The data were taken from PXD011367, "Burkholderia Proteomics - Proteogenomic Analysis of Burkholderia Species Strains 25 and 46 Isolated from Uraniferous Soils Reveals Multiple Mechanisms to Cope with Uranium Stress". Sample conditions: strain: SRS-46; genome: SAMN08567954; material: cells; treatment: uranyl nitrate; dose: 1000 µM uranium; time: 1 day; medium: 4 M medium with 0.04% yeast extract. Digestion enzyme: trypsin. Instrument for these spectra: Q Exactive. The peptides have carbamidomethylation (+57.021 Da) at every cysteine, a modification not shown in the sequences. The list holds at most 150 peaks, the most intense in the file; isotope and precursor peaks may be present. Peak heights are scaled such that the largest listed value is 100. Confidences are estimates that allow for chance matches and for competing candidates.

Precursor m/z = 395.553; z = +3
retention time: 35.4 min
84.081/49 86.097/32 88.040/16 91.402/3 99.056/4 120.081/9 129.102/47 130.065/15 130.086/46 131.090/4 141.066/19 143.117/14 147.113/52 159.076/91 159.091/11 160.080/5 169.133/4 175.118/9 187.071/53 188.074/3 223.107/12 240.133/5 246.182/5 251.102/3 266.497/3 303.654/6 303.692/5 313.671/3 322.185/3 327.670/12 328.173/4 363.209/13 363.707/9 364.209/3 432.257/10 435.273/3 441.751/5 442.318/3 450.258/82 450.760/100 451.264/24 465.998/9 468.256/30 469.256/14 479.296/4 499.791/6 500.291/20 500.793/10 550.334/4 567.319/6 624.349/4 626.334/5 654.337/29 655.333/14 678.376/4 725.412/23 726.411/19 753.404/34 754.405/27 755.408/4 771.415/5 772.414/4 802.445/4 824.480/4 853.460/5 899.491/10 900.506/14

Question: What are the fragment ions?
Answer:
147.113 → y1
246.182 → y2
432.257 → y3
802.445 → y6
450.258 → y7 2+
499.791 → y8 2+
187.071 → b2
129.102 → y1-H2O
130.086 → y1-NH3
441.751 → y7-NH3 2+
88.040 → a1
159.076 → a2
468.256 → internal-PVRD
654.337 → internal-PVRDW
753.404 → internal-PVRDWV
84.081 → imm. K-NH3
159.091 → imm. W
131.090 → y1-NH3 13C
160.080 → a2 13C
188.074 → b2 13C
469.256 → internal-PVRD 13C
754.405 → internal-PVRDWV 13C
755.408 → internal-PVRDWV 13C2

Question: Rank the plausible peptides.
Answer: DAVPVRDWVK
Match probability: 99%

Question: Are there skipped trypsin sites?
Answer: Missed cleavages: 1; C-terminal to R6.

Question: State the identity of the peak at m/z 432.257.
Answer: m/z 432.257 is due to y3, that is, the last 3 residues (WVK), charge 1+.

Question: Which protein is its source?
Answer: PrnC (prnC, Q9RPG5, Burkholderia cepacia), residues 304 to 313; the same sequence is also encoded elsewhere (other genes: 11).

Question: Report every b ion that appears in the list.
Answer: b2.